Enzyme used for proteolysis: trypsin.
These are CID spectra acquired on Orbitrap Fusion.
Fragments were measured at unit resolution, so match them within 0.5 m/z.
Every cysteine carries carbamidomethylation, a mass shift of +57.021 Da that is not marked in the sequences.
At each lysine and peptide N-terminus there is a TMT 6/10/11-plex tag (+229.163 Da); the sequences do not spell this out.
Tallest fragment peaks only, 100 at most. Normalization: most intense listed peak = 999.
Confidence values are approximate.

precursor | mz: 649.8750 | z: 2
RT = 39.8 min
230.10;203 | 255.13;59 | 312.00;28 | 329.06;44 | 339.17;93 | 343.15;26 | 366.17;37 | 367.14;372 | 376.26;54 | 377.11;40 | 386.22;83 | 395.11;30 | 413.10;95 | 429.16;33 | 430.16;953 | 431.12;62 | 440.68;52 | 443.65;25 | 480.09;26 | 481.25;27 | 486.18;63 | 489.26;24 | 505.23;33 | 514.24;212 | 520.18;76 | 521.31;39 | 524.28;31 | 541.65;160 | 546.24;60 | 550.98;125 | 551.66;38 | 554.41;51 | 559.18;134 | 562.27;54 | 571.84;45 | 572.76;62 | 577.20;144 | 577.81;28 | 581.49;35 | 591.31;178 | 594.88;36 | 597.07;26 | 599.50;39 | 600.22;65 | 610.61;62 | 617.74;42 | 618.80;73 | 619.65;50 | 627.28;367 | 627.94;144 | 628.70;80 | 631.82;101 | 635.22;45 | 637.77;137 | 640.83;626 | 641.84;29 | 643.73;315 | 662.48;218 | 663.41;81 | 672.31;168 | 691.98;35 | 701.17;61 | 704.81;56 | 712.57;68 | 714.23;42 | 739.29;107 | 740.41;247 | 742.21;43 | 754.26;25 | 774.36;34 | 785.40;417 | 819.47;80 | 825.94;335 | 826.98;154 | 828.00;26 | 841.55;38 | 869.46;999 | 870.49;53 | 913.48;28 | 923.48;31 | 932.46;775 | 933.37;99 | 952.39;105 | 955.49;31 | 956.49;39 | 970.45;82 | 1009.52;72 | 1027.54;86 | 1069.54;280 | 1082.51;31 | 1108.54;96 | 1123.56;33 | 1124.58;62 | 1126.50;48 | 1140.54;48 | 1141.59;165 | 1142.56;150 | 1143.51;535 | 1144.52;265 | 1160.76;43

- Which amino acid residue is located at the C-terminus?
  Arginine (R)

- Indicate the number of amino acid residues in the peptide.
  9 residues in total.

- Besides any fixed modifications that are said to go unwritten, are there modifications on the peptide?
  None to report.

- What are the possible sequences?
  HFLIETGPR
Estimated probability: 0.99

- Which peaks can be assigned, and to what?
  255.13: y2-NH3
329.06: y3
339.17: a1
367.14: b1
413.10: y4-NH3
430.16: y4
431.12: y4 iso1
514.24: b2
559.18: y5
627.28: b3
640.83: parent-H2O 2+
672.31: y6
740.41: b4
785.40: y7
869.46: b5
870.49: b5 iso1
932.46: y8
933.37: y8 iso1
970.45: b6
1009.52: b7-H2O
1027.54: b7
1124.58: b8

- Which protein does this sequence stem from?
  Tensin-1 (TNS1, Q9HBL0), residues 1630 to 1638.

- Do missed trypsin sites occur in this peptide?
  Missed cleavages: none.

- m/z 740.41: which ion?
  m/z 740.41 corresponds to b4, i.e. the first 4 residues (HFLI), charge 1+.